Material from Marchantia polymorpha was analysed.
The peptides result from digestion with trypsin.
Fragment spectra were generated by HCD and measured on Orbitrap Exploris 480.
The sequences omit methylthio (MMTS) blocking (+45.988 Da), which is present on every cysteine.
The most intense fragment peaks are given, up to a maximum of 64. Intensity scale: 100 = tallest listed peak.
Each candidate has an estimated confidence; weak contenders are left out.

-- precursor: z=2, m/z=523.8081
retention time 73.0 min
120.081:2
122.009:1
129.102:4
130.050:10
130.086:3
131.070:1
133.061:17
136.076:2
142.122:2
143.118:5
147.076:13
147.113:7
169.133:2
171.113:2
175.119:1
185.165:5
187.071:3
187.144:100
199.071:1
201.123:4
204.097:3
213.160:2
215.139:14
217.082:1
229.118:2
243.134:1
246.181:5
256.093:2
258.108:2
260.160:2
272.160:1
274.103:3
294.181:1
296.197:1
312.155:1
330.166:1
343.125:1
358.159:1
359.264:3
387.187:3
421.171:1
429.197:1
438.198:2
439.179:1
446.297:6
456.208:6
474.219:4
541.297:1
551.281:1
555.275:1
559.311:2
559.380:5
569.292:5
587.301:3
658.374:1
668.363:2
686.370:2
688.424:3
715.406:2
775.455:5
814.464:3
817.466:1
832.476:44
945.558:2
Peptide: TLGSELSLVK [0.99]
Mods: none; Molecular formula: C46H83N11O16; Theoretical neutral mass: 1045.6019 Da; Precursor mass error: -0.3 ppm; Intensity explained: 70%; Measured neutral mass: 1045.602 Da; Residues the ladder does not order: none
Fragment ions:
120.081:2 "n/a"
122.009:1 "n/a"
129.102:4 "y1-H2O"
130.050:10 "n/a"
130.086:3 "y1-NH3"
131.070:1 "n/a"
133.061:17 "n/a"
136.076:2 "n/a"
142.122:2 "n/a"
143.118:5 "internal LG-CO"
147.076:13 "n/a"
147.113:7 "y1"
169.133:2 "n/a"
171.113:2 "internal LG"
175.119:1 "n/a"
185.165:5 "internal LV-CO"
187.071:3 "n/a"
187.144:100 "a2"
199.071:1 "internal SE-H2O"
201.123:4 "internal LS"
204.097:3 "n/a"
213.160:2 "internal LV"
215.139:14 "b2"
217.082:1 "internal SE"
229.118:2 "n/a"
243.134:1 "internal EL"
246.181:5 "y2"
256.093:2 "internal GSE-H2O"
258.108:2 "n/a"
260.160:2 "n/a"
272.160:1 "b3"
274.103:3 "internal GSE"
294.181:1 "n/a"
296.197:1 "n/a"
312.155:1 "internal SEL-H2O"
330.166:1 "internal SEL"
343.125:1 "n/a"
358.159:1 "n/a"
359.264:3 "y3"
387.187:3 "internal LGSE"
421.171:1 "n/a"
429.197:1 "n/a"
438.198:2 "n/a"
439.179:1 "n/a"
446.297:6 "y4"
456.208:6 "n/a"
474.219:4 "n/a"
541.297:1 "n/a"
551.281:1 "n/a"
555.275:1 "n/a"
559.311:2 "n/a"
559.380:5 "y5"
569.292:5 "n/a"
587.301:3 "n/a"
658.374:1 "n/a"
668.363:2 "n/a"
686.370:2 "n/a"
688.424:3 "y6"
715.406:2 "n/a"
775.455:5 "y7"
814.464:3 "y8-H2O"
817.466:1 "n/a"
832.476:44 "y8"
945.558:2 "y9"